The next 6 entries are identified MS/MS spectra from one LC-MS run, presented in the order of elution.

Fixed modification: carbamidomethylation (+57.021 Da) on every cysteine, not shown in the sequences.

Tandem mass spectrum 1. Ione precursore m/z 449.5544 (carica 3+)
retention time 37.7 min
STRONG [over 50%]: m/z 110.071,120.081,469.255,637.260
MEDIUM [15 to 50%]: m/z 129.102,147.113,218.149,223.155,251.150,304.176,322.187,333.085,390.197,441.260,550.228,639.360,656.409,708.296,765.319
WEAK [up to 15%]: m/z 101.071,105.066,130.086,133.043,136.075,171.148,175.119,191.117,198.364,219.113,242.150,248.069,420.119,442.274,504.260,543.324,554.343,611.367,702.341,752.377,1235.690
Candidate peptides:
1. HLAFIGASCGDAK - confident
Modified residues: only the fixed ones
Precursor mass error: -2.6 ppm
Explained intensity: 84%
Backbone bonds with an ion: 10 of 12
From protein: Dolichyl-diphosphooligosaccharide--protein glycosyltransferase subunit 1 (A0A3Q0KK07)
Precursor neutral mass: 1345.641 Da
Stretches of unproven order: H1-L2, G10-D11
Peak identities:
110.07	H immonium
120.08	F immonium
129.10	y1-H2O
130.09	y1-NH3
133.04	C(cam) immonium
147.11	y1
191.12	internal AF-CO
218.15	y2
219.11	internal AF
223.16	a2
242.15	internal IGA
248.07	internal SC
251.15	b2
304.18	b3-H2O
322.19	b3
333.09	internal CGD
390.20	y4
420.12	internal SCGD
441.26	a4
469.26	b4
550.23	y5
611.37	a6
637.26	y6
639.36	b6
708.30	y7
765.32	y8

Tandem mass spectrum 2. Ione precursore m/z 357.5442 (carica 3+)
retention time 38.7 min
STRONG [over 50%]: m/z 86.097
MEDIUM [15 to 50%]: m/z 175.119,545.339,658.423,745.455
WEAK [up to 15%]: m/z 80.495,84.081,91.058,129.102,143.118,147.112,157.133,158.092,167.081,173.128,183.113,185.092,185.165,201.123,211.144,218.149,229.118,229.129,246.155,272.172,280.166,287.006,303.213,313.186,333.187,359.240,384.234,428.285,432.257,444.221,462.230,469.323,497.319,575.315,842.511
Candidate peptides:
1. LDPSILEKR - confident
Modified residues: none
Precursor mass error: -2.2 ppm
Explained intensity: 63%
Backbone bonds with an ion: 7 of 8
From protein: Adenylate kinase 2 (Smp_061940, A0A3Q0KGQ7)
Precursor neutral mass: 1069.611 Da
Stretches of unproven order: L1-D2
Peak identities:
84.08	K-NH3 immonium
86.10	L/I immonium
158.09	y1-NH3
167.08	internal PS-H2O
175.12	y1
185.09	internal PS
201.12	a2
229.12	b2
303.21	y2
432.26	y3
545.34	y4
658.42	y5
745.46	y6
842.51	y7

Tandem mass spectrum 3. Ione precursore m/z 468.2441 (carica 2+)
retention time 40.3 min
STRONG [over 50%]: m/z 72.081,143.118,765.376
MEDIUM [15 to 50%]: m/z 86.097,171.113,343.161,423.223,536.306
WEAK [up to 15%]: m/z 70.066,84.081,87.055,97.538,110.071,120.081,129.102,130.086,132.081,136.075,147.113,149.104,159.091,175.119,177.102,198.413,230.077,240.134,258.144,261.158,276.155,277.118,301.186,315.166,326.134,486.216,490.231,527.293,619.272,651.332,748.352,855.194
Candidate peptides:
1. AVNDIFEK - confident
Modified residues: none
Precursor mass error: -2.5 ppm
Explained intensity: 87%
Backbone bonds with an ion: 6 of 7
From protein: UDP-glucose 4-epimerase (G4VEM1)
Precursor neutral mass: 934.474 Da
Stretches of unproven order: A1-V2
Peak identities:
72.08	V immonium
84.08	K-NH3 immonium
86.10	L/I immonium
87.06	N immonium
120.08	F immonium
129.10	y1-H2O
130.09	y1-NH3
143.12	a2
147.11	y1
171.11	b2
230.08	internal ND
258.14	y2-H2O
261.16	internal IF
276.16	y2
277.12	internal FE
343.16	internal NDI
423.22	y3
490.23	internal NDIF
536.31	y4
651.33	y5
748.35	y6-NH3
765.38	y6

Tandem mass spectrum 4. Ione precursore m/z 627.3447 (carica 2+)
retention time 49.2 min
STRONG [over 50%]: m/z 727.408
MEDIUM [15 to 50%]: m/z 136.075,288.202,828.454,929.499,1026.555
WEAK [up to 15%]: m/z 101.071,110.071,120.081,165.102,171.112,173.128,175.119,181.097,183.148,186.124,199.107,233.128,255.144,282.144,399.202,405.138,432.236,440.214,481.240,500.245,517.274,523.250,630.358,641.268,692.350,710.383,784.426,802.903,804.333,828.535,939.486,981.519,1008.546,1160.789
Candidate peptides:
1. GGLPTTPINDLR - confident
Modified residues: none
Precursor mass error: -2.2 ppm
Explained intensity: 72%
Backbone bonds with an ion: 8 of 11
From protein: Adducin related protein (A0A5K4EIA9)
Precursor neutral mass: 1252.675 Da
Stretches of unproven order: G1-L3, N9-D10
Peak identities:
171.11	internal GL
175.12	y1
181.10	internal PT-H2O
199.11	internal PT
288.20	y2
440.21	internal PIND
500.25	y4-NH3
517.27	y4
630.36	y5
710.38	y6-NH3
727.41	y6
828.45	y7
929.50	y8
1008.55	y9-H2O
1026.56	y9

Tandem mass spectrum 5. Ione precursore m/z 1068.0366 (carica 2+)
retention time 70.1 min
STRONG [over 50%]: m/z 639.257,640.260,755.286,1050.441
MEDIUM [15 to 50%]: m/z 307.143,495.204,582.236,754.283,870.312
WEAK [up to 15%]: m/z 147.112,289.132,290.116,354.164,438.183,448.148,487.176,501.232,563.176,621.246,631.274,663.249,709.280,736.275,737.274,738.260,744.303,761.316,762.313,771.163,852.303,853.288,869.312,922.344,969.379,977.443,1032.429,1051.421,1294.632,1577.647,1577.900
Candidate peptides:
1. [Gln->pyro-Glu]-QIEFIQVQENYIKDEQK - probable
Modified residues: cyclisation to pyroglutamate on the N-terminus
Precursor mass error: +0.2 ppm
Explained intensity: 3%
Backbone bonds with an ion: 4 of 16
Precursor neutral mass: 2134.059 Da
Stretches of unproven order: Q1-E3, I5-V7, Q8-Q16
Peak identities:
147.11	y1
354.16	b3
501.23	b4
1294.63	y10

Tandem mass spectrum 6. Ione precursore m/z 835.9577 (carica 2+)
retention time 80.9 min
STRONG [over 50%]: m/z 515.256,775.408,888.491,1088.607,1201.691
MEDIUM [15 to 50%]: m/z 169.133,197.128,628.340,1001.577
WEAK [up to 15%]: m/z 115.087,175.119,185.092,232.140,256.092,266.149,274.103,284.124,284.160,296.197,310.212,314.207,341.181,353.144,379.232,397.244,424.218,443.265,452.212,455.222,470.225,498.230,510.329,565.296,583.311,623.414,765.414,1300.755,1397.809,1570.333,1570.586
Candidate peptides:
1. EGSPVISLLFLPGEGR - confident
Modified residues: none
Precursor mass error: -1.8 ppm
Explained intensity: 94%
Backbone bonds with an ion: 11 of 15
From protein: LLGL domain-containing protein (A0A5K4FD99)
Precursor neutral mass: 1669.901 Da
Stretches of unproven order: E1-S3, P12-E14
Peak identities:
169.13	internal PV-CO
175.12	y1
185.09	internal SP
197.13	internal PV
232.14	y2
256.09	b3-H2O
266.15	internal SPV-H2O
274.10	b3
284.12	internal PGE
284.16	internal SPV
296.20	internal ISL-H2O
310.21	internal PVI
314.21	internal ISL
341.18	internal GSPV
353.14	b4-H2O
397.24	internal SPVI
452.21	b5-H2O
470.23	b5
498.23	y5-NH3
510.33	internal PVISL
515.26	y5
565.30	b6-H2O
583.31	b6
623.41	internal PVISLL
628.34	y6
765.41	b8-H2O
775.41	y7
888.49	y8
1001.58	y9
1088.61	y10
1201.69	y11
1300.76	y12
1397.81	y13

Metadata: organism=Schistosoma mansoni. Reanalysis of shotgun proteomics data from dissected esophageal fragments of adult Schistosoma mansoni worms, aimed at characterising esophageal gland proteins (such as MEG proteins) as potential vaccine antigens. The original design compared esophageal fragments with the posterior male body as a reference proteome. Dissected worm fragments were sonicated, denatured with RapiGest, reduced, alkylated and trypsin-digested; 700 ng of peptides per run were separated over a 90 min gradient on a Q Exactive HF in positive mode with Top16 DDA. Recorded for this sample: material: esophageal fragment of adult worm; time: adult, 45 days after mouse infection. The protein sample was treated with trypsin for digestion. Instrument = Q Exactive HF.